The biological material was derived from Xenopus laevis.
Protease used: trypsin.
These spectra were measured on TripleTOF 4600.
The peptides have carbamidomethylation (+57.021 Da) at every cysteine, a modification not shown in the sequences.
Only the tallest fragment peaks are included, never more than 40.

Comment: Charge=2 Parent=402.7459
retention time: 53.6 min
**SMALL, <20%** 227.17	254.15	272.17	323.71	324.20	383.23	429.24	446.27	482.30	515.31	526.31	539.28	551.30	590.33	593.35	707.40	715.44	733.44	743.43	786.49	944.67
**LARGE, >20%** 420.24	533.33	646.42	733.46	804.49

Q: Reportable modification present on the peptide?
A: No, none.

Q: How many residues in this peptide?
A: It has 8 residues.

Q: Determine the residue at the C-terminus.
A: That is lysine (K).

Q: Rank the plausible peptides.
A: ASLLSSVK, 0.99

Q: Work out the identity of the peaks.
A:
254.15: b3-18
323.71: y6^2+
420.24: y4
515.31: y5-18
533.33: y5
646.42: y6
715.44: y7-18
733.44: y7

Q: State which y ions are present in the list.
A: y4, y5, y6 and y7.